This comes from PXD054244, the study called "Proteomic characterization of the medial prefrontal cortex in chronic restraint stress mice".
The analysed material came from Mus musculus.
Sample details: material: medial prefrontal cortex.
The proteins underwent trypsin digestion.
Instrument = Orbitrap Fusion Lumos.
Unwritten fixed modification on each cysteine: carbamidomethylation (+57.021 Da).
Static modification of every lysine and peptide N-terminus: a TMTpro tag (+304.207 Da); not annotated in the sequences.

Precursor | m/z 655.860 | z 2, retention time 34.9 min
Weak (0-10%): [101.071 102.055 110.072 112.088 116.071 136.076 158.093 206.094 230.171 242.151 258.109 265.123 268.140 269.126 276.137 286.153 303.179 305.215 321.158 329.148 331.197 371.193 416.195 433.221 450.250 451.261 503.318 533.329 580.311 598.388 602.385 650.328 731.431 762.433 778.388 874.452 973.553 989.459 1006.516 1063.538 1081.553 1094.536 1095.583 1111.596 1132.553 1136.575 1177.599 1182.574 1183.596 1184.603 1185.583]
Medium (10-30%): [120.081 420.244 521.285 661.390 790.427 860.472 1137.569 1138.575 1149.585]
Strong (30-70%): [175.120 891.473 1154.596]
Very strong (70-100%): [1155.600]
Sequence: DLQEAFQR
Confidence: secure
PTMs: only the fixed ones
Calculated mass: 1309.6951 Da
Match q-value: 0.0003
From protein: Charged multivesicular body protein 7 (Chmp7, Q8R1T1)
Residues: 76-83
Taxon: Mus musculus
Residues the ladder does not order: none
Fragment annotation: {"101.07": "imm Q", "102.06": "imm E", "112.09": "imm R-NH3", "120.08": "imm F", "158.09": "y1-NH3", "175.12": "y1", "286.15": "y2-NH3", "303.18": "y2", "305.22": "whole tag", "329.15": "QEA internal", "371.19": "LQE internal", "420.24": "b1", "433.22": "y3-NH3", "450.25": "y3", "521.29": "y4", "533.33": "b2", "650.33": "y5", "661.39": "b3", "762.43": "a4", "778.39": "y6", "790.43": "b4", "874.45": "y7-NH3", "891.47": "y7"}
Likely interfering peptide: PTVEELYR (2+), giving b2 503.32, y4 580.31, b3 602.39, b4 731.43, b5 860.47, b6 973.55